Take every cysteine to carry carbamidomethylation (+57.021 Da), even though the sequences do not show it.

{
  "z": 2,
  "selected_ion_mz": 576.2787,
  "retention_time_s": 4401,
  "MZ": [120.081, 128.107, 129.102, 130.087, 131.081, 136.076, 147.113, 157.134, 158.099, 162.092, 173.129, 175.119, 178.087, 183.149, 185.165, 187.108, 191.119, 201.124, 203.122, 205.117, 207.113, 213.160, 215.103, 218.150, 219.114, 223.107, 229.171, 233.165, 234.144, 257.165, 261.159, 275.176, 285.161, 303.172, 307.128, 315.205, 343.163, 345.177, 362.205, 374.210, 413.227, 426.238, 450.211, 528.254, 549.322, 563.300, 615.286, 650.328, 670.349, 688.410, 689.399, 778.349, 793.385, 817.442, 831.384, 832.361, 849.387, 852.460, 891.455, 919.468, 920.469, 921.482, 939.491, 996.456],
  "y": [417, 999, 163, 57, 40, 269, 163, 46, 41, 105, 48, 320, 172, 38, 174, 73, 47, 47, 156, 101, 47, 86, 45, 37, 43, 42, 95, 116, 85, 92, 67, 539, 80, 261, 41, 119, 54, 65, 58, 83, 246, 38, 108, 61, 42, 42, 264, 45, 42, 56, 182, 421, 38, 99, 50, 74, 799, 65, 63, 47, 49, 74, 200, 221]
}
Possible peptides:
#1 [Acetyl]-LFAYSDTHR | 85%
#2 something unlisted | 15%
Modifications: acetylation on the N-terminus; Calculated mass: 1150.5407 Da; Precursor mass error: +1.8 ppm; Intensity explained: 59%; Backbone bonds with an ion: 7 of 8; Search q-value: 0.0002
Peak assignments:
175.119 y1
413.227 y3
528.254 y4
615.286 y5
778.349 y6
849.387 y7
996.456 y8
303.172 b2
374.210 b3
831.384 y7-H2O
832.361 y7-NH3
285.161 b2-H2O
128.107 a1
275.176 a2
191.119 int. FA-CO
219.114 int. FA
120.081 Imm-F
136.076 Imm-Y

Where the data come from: Taxon: Bombyx mori. Sample details: material: whole animal; time: pupa, day 3 post-pupation; stage: pupa. Digested with trypsin. Instrument used: Orbitrap Exploris 480. Fragmentation used: HCD.